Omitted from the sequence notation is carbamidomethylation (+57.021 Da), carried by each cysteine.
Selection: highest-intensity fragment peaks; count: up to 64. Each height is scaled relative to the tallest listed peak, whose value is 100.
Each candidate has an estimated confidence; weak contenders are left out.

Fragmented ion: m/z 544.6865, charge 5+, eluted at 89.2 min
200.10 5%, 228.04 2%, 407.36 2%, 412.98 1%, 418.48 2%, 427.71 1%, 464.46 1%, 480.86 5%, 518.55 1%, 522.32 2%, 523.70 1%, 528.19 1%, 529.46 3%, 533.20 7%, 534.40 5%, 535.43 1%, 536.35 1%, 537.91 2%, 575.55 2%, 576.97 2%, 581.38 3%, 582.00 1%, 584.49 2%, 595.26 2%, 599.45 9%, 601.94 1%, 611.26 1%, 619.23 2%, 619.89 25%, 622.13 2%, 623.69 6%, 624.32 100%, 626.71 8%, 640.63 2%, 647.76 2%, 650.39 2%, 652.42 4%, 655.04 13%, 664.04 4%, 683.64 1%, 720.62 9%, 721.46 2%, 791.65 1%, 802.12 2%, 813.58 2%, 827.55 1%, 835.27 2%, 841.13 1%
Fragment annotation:
a2	200.10
b2	228.04
y13+++	480.86
y12-H2O++	655.04
y12++	664.04
y13++	720.62
Rank 1: NIVAHHEAGHTIIGMVLDEAEVVHK
Confidence: 90%
Elemental formula: C119H191N35O36S | Monoisotopic mass: 2718.3912 Da | Mass error: +1.8 ppm | Intensity explained: 15% | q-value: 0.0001 | From protein: ATP-dependent zinc metalloprotease FtsH (ftsH, A0A0H3KEJ6) | Residues: 422-446 | Taxon: Staphylococcus aureus | Order not shown by the fragments: N1-I2, V3-I12, G14-K25

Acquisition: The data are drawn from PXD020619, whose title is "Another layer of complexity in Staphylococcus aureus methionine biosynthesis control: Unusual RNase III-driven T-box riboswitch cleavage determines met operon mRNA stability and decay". Taxonomy: Staphylococcus aureus subsp. aureus str. Newman. Proteins were proteolysed with trypsin. Fragmented using CID. Fragments were measured at unit resolution, so match them within 0.5 m/z.